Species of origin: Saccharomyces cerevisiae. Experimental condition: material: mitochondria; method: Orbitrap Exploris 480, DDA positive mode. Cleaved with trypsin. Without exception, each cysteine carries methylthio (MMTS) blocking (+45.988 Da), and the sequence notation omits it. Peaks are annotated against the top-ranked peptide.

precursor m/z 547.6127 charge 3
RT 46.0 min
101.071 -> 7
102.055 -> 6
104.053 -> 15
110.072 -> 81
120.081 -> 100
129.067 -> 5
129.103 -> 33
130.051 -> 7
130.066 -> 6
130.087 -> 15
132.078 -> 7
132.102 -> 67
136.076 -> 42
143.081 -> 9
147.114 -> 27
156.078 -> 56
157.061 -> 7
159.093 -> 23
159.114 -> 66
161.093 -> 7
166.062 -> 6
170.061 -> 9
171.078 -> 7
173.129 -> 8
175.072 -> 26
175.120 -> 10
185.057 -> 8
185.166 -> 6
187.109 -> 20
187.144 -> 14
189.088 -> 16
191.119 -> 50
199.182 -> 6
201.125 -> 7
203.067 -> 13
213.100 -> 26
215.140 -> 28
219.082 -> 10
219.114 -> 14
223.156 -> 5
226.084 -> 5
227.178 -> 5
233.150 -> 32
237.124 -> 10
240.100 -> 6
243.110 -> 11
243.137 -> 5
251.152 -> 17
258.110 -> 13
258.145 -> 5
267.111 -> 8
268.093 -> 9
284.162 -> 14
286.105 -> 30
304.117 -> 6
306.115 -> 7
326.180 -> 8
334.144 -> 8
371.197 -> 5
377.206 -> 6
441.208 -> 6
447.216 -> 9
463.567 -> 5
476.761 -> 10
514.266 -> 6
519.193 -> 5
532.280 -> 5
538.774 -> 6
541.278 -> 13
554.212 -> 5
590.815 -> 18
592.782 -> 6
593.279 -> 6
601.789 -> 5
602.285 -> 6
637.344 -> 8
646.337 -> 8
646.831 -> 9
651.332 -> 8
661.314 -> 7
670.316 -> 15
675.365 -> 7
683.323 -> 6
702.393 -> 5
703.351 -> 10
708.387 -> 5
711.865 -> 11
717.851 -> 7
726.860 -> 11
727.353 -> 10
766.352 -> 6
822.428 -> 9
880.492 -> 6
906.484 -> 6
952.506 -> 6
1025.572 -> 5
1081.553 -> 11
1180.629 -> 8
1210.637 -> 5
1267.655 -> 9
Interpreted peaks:
  175.12 y1+
  593.28 y5+
  952.51 y8+
  476.76 y8++
  1081.55 y9+
  541.28 y9++
  175.07 b2+
  532.28 y9-H2O++
  157.06 b2-H2O+
  102.06 E immonium
  110.07 H immonium
  120.08 F immonium
ID: SSSNAIEFVLHGHSR
Confidence: 85%
Mods: none
Elemental formula: C70H109N23O23
Share of listed intensity explained: 20%
Bonds covered: 5 of 14
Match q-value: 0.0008